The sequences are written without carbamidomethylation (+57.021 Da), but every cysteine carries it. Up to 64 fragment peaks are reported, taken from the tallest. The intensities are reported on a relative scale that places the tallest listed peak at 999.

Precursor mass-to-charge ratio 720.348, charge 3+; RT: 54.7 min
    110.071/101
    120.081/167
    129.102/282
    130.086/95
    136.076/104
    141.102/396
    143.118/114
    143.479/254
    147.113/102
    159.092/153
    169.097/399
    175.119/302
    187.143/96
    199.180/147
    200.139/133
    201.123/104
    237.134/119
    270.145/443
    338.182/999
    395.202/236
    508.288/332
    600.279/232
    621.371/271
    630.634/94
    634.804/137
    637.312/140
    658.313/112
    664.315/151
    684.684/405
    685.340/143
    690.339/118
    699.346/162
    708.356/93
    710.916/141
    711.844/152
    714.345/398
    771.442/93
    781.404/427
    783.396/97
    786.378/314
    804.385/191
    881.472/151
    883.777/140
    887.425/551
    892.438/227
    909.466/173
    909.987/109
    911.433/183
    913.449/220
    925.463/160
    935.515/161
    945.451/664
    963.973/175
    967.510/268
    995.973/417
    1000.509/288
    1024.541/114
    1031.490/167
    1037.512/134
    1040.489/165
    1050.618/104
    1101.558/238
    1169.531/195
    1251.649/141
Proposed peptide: PATPTM[+15.9949]EADKTLTSVFDYR (high, 98%)
Modifications: oxidation on M6
Elemental formula: C94H147N23O33S
Matched intensity: 51%
Protein: Condensin complex subunit dpy-26 (dpy-26, G5EGE9)
Position in protein: 1058-1076
Organism: Caenorhabditis elegans
Measured neutral mass: 2158.022 Da
Ion assignments: 120.081 = Imm-F, 136.076 = Imm-Y, 141.102 = a2, 169.097 = b2, 175.119 = y1, 270.145 = b3, 338.182 = y2, 600.279 = y4, 630.634 = y16+++, 664.315 = y17+++, 699.346 = y5, 708.356 = y12++, 714.345 = prec-H2O+++, 786.378 = y6, 887.425 = y7, 911.433 = b17++, 913.449 = y16-CH4SO++, 945.451 = y16++, 963.973 = y17-CH4SO++, 995.973 = y17++, 1000.509 = y8, 1031.490 = y18++, 1101.558 = y9

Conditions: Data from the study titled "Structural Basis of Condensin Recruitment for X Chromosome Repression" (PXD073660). The sample comes from Caenorhabditis elegans. Recorded for this sample: treatment: BS3 cross-linking; dose: 0.5 mM BS3; extract: in-gel trypsin digest of cross-linked bands. Proteolysis was carried out with trypsin. Instrument | Orbitrap Ascend.